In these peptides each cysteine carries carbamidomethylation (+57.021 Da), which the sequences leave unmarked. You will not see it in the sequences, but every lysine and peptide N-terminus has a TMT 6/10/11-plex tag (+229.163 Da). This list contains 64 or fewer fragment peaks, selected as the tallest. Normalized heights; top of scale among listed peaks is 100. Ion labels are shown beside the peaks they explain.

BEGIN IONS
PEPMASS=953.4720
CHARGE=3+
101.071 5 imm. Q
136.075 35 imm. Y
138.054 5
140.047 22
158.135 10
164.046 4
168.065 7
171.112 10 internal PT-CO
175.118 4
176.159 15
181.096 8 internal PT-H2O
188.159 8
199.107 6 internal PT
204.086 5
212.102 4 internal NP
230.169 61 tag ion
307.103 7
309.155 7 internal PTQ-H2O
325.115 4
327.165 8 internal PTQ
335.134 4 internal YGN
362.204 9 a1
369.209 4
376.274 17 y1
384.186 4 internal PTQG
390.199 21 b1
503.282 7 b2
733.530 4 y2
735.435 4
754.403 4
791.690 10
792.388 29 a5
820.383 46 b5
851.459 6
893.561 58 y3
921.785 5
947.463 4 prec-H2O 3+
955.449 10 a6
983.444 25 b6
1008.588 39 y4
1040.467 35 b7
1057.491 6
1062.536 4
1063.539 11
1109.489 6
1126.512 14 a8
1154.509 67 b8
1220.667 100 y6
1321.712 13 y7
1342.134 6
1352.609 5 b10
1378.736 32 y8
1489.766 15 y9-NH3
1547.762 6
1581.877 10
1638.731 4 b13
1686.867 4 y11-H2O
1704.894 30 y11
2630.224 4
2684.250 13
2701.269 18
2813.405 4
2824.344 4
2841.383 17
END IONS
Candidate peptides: {"CID[Dehydrated]GYYGNPTQGTPDDCKK": "85%", "something unlisted": "15%"}
Modifications: dehydration on D3; Chemical formula: C115[13C]12H195N28[15N]3O39S2; Calculated mass: 2857.3984 Da; Cleavages seen: 14 of 18; Protein: Laminin subunit gamma-1 (NEMVEDRAFT_v1g119462, A7SIF3); Measured neutral mass: 2857.394 Da

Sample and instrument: This sample is of Nematostella vectensis origin. Proteins were digested with trypsin. These spectra were measured on Q Exactive.